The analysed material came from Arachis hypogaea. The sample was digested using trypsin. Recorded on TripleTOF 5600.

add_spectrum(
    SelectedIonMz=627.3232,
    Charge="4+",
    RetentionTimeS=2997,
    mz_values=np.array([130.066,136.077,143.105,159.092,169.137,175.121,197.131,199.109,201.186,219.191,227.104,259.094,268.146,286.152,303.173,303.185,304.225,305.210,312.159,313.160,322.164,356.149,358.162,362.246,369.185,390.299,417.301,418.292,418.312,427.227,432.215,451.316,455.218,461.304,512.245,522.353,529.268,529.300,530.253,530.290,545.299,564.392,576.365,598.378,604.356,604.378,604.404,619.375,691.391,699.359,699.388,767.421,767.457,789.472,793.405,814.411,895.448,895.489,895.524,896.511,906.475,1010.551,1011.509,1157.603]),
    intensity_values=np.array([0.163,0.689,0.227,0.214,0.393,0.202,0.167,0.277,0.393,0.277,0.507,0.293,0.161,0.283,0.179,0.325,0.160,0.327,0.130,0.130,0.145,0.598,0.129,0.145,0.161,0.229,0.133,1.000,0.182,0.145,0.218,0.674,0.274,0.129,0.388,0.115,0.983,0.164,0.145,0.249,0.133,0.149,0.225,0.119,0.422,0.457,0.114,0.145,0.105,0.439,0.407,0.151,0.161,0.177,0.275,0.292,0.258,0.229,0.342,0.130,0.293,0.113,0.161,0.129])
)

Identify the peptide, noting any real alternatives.
- (+304.21)-IWYQPEEVFPVDGIPEQR 0.99

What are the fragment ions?
* 136.077 = immonium Y
* 159.092 = immonium W
* 175.121 = y1
* 286.152 = y2-NH3
* 303.173 = y2
* 305.210 = tag ion
* 358.162 = internal-EEV
* 390.299 = a1
* 418.292 = b1
* 432.215 = y3
* 512.245 = y4-NH3
* 529.268 = y4
* 604.378 = b2
* 699.388 = y6
* 814.411 = y7
* 895.448 = y8-H2O
* 895.489 = b4
* 1157.603 = y10

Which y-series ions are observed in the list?
y1, y2, y3, y4, y6, y7 and y10.

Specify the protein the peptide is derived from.
Nucleoside phosphorylase domain-containing protein (Ahy_B10g104911, A0A444X720), residues 199 to 216; it is shared, with other genes numbering 2.

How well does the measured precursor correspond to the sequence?
Calculated m/z 627.3284 implies an error of -8.4 ppm.